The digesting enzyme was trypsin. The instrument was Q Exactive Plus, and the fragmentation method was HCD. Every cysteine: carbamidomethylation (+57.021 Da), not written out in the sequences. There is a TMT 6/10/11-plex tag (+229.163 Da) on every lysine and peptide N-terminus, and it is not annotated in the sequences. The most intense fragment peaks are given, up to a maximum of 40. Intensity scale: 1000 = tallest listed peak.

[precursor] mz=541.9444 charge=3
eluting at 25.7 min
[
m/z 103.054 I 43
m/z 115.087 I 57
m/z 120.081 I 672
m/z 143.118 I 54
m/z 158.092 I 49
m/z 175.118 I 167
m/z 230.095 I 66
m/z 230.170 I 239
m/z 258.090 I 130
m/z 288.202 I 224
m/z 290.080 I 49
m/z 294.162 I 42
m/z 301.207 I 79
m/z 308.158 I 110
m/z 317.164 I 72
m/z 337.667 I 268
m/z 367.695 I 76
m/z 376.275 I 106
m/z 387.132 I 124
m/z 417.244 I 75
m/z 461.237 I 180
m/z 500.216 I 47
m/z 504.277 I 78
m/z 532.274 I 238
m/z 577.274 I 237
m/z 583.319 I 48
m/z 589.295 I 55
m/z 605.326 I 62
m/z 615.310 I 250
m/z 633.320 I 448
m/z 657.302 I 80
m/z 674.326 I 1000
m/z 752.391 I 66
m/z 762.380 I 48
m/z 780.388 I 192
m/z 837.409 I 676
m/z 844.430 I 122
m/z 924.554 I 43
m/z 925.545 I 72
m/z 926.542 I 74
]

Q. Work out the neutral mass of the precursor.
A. With 1.00728 as the proton mass, (m/z − 1.00728) × 3 = 1622.811 Da.

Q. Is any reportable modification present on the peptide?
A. None to report.

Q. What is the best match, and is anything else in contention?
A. ACATFGIPCELR (99%)

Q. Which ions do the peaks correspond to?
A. 120.081: Imm-F, 158.092: y1-NH3, 175.118: y1, 230.095: internal-PC-CO, 230.170: whole tag, 258.090: internal-PC, 288.202: y2, 290.080: internal-CE, 301.207: b1, 337.667: y5^2+, 387.132: internal-PCE, 417.244: y3, 461.237: b2, 500.216: internal-IPCE, 504.277: a3, 532.274: b3, 577.274: y4, 605.326: a4, 615.310: b4-H2O, 633.320: b4, 657.302: y5-NH3, 674.326: y5, 752.391: a5, 762.380: b5-H2O, 780.388: b5, 837.409: b6, 844.430: y7

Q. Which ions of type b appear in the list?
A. b1, b2, b3, b4, b5 and b6.

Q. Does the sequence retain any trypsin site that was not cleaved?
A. The peptide contains none.